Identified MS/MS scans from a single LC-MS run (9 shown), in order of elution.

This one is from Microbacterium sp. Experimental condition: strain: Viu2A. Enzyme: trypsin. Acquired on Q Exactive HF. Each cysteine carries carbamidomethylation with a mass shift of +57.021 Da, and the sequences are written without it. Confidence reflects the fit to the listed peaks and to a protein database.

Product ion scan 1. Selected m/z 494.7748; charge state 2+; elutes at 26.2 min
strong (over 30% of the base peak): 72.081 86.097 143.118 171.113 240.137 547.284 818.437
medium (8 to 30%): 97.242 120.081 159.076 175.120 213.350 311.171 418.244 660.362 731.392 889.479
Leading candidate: VASAIETAAR, very high, 99%
Annotation: imm(V) at 72.081, imm(L/I) at 86.097, a2 at 143.118, int AS at 159.076, b2 at 171.113, y1 at 175.120, b3-H2O at 240.137, b4-H2O at 311.171, y4 at 418.244, y5 at 547.284, y6 at 660.362, y7 at 731.392, y8 at 818.437, y9 at 889.479

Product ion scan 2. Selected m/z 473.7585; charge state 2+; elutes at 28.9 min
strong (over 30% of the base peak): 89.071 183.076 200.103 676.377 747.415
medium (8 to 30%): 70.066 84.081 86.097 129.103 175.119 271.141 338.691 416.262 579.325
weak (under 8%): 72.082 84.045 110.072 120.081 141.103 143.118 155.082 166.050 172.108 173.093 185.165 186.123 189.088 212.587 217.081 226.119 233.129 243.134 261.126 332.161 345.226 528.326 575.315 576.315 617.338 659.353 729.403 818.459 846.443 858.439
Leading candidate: AQAPYAAVR, very high, 99%
Annotation: imm(P) at 70.066, imm(V) at 72.082, imm(Q-NH3) at 84.045, a2 at 172.108, y1 at 175.119, b2-NH3 at 183.076, b2 at 200.103, int PY-CO at 233.129, int PY at 261.126, b3 at 271.141, int APY at 332.161, y6++ at 338.691, y3 at 345.226, y4 at 416.262, y5 at 579.325, y6-NH3 at 659.353, y6 at 676.377, y7 at 747.415, y8-NH3 at 858.439

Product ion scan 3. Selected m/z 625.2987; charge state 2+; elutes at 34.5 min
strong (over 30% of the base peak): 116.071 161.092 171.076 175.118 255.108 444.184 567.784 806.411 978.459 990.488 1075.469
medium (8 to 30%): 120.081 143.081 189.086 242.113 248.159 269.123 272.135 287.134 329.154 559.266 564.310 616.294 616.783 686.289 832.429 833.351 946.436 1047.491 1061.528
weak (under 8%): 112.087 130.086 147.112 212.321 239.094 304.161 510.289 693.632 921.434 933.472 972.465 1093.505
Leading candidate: DRGDNQFLER, very high, 99%
Annotation: imm(R-NH3) at 112.087, imm(F) at 120.081, y1 at 175.118, b2-NH3 at 255.108, b2 at 272.135, y2-NH3 at 287.134, y2 at 304.161, b3 at 329.154, b4 at 444.184, y9-NH3++ at 559.266, y4 at 564.310, y9++ at 567.784, p-H2O++ at 616.294, p-NH3++ at 616.783, b6 at 686.289, y6 at 806.411, b7 at 833.351, y7 at 921.434, b8 at 946.436, y8 at 978.459, b9 at 1075.469

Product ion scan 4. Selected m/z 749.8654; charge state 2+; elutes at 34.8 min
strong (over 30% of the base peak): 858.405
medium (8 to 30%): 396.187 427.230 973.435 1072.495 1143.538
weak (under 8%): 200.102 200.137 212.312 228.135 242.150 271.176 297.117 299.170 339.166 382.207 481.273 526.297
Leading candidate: GGIQAVDPGQNEASR, high, 90%
Annotation: int QA at 200.102, a3 at 200.137, b3 at 228.135, int IQ at 242.150, int GIQ at 299.170, b4-NH3 at 339.166, b5 at 427.230, b6 at 526.297, y8 at 858.405, y9 at 973.435, y10 at 1072.495, y11 at 1143.538

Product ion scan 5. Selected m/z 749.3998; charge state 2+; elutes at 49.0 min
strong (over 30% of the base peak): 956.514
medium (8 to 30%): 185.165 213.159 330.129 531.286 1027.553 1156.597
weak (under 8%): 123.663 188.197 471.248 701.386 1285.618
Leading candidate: VIEEAPSAGIPASTR, high, 90%
Annotation: a2 at 185.165, b2 at 213.159, int EEA at 330.129, b4 at 471.248, y5 at 531.286, y7 at 701.386, y10 at 956.514, y11 at 1027.553, y12 at 1156.597, y13 at 1285.618

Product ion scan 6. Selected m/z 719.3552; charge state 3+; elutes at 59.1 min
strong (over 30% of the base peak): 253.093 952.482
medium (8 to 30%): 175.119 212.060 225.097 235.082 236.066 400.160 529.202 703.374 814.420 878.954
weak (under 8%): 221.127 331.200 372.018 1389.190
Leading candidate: DHFEAQANRDGLVEASGALR, high, 90%
Annotation: y1 at 175.119, a2 at 225.097, b2-H2O at 235.082, b2 at 253.093, b3 at 400.160, b4 at 529.202, y7 at 703.374, y16++ at 814.420, y17++ at 878.954, y18++ at 952.482

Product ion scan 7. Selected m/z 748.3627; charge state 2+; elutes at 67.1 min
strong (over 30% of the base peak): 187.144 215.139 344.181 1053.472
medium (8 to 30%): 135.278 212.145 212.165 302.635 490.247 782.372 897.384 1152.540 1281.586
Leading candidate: TLEVGVDYEVDEK, very high, 99%
Annotation: a2 at 187.144, b2 at 215.139, b3 at 344.181, y4 at 490.247, y7 at 897.384, y9 at 1053.472, y10 at 1152.540, y11 at 1281.586

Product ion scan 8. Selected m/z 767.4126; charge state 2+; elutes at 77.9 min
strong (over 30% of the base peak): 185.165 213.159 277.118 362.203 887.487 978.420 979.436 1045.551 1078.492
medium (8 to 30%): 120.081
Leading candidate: IVFEGTPTDLVSQK, high, 90%
Annotation: imm(F) at 120.081, a2 at 185.165, b2 at 213.159, int FE at 277.118, y3 at 362.203, y8 at 887.487, y10 at 1045.551

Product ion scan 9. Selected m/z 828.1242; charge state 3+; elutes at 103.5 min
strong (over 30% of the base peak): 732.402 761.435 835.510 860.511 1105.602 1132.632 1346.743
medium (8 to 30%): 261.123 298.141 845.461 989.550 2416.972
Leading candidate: GGLAVARPLPAEVDFEVGETITIK, high, 90%
Annotation: int PAE at 298.141, y7 at 761.435, b9 at 835.510, y8 at 860.511, y9 at 989.550, b12 at 1132.632, b14 at 1346.743